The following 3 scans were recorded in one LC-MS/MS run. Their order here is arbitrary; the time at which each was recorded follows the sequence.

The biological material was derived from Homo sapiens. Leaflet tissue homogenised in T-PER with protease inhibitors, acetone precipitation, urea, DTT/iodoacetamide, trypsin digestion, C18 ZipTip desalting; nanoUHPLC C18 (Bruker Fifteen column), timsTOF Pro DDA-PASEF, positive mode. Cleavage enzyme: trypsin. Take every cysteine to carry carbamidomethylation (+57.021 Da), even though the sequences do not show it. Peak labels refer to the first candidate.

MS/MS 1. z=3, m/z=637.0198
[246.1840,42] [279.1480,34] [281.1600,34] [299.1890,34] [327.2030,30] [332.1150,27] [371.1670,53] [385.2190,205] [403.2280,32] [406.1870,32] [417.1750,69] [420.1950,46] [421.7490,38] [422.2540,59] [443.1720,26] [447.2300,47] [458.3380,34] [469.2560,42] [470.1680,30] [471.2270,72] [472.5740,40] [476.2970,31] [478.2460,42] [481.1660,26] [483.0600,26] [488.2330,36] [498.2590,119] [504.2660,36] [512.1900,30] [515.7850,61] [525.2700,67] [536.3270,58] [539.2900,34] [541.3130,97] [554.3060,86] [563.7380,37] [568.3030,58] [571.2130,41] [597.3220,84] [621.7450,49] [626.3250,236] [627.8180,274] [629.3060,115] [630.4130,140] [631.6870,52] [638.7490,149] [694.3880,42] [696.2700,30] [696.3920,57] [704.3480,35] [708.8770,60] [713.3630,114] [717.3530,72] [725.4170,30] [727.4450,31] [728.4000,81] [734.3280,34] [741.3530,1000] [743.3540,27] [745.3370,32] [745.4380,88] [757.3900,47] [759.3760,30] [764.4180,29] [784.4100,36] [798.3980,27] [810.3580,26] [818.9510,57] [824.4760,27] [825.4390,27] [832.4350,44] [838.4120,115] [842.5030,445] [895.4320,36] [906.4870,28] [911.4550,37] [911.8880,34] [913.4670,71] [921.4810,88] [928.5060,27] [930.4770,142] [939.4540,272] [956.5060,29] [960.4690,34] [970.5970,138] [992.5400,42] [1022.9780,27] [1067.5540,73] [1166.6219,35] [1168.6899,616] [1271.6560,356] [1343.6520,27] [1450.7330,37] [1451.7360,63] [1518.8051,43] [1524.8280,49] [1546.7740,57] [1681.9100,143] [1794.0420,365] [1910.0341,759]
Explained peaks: 741.3530 (b7), 1168.6899 (y11), 842.5030 (y8), 1794.0420 (y17), 939.4540 (b9), 626.3250 (b6), 385.2190 (b3), 630.4130 (y6), 970.5970 (y9), 498.2590 (internal PDATL), 838.4120 (b8), 713.3630 (a7), 745.4380 (y7), 597.3220 (internal PDATLV), 1067.5540 (b10), 717.3530 (b14-18^2), 525.2700 (b10-18^2), 1451.7360 (b14), 536.3270 (y10^2), 1546.7740 (b15-18), 1524.8280 (y15), 832.4350 (b16^2), 246.1840 (y2), 421.7490 (y8^2), 911.4550 (a9), 458.3380 (y4), 539.2900 (b5), 727.4450 (y7-18), 327.2030 (internal PTK), 824.4760 (y8-18)
First choice: DIRPGSDPTKPDATLVVK (99%)
Eluted at 17.5 min

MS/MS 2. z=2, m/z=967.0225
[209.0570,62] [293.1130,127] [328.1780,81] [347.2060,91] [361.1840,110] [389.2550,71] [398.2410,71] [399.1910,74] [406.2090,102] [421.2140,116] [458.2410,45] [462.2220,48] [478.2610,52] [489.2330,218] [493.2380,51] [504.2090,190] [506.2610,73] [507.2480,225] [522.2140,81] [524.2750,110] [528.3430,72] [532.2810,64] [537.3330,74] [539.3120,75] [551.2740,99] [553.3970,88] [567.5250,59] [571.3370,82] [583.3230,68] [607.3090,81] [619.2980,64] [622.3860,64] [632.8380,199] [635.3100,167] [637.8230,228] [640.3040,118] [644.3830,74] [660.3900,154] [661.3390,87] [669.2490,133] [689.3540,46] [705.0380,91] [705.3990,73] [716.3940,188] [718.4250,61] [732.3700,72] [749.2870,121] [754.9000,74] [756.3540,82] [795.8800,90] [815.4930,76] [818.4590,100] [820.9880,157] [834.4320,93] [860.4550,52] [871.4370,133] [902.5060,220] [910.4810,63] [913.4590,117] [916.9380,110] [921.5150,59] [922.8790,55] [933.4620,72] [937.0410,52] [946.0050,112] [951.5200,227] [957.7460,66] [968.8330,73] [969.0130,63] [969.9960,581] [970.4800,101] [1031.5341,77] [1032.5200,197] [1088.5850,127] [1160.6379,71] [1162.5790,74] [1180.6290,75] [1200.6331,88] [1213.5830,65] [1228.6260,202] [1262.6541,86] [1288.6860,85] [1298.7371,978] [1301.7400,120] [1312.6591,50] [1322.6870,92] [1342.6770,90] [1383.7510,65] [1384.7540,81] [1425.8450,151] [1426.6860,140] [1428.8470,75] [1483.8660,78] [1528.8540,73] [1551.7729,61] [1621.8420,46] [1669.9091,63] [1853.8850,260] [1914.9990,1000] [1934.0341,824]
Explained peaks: 1298.7371 (y13), 507.2480 (b4), 902.5060 (y9), 489.2330 (b4-18), 716.3940 (y7), 635.3100 (b5), 293.1130 (b2), 1088.5850 (y11), 347.2060 (y3), 1200.6331 (b11-17), 1288.6860 (b12), 1384.7540 (b13-17), 607.3090 (a5), 1031.5341 (b9), 705.3990 (y14-17^2), 732.3700 (b6), 1383.7510 (b13-18), 532.2810 (y5), 1669.9091 (b16-18), 458.2410 (y4-17)
First choice: YELTQPLSVSVALGQTAR (99%)
Eluted at 33.2 min

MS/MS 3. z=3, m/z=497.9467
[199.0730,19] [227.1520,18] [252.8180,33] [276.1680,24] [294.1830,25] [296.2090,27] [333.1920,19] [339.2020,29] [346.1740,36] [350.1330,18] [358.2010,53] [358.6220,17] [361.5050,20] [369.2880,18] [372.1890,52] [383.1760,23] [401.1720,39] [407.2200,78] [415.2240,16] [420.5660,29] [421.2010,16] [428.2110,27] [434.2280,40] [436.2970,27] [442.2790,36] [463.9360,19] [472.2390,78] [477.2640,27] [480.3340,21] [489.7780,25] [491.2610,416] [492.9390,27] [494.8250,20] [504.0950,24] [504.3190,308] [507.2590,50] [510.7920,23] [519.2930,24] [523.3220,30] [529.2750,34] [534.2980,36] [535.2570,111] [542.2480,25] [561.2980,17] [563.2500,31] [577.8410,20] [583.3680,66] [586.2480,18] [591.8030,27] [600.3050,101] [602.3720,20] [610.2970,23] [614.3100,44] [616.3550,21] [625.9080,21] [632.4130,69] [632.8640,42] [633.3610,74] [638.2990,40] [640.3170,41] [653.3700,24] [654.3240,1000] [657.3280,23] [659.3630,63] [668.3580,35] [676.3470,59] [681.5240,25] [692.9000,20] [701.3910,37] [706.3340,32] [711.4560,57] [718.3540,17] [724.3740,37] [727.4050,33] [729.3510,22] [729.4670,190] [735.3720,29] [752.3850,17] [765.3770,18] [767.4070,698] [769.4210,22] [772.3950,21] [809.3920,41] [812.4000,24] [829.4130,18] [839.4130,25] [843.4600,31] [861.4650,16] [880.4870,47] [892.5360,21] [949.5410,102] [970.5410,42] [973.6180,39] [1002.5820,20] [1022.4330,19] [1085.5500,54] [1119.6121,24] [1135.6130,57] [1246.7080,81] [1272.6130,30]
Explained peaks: 504.3190 (y4), 729.4670 (y6), 949.5410 (y8), 600.3050 (b6), 472.2390 (b4), 632.4130 (y5), 1135.6130 (y10), 1085.5500 (b10), 339.2020 (b3-18), 294.1830 (y2), 510.7920 (y9^2), 892.5360 (y7)
First choice: DIKDAGYPKPIFK (99%)
Eluted at 19.2 min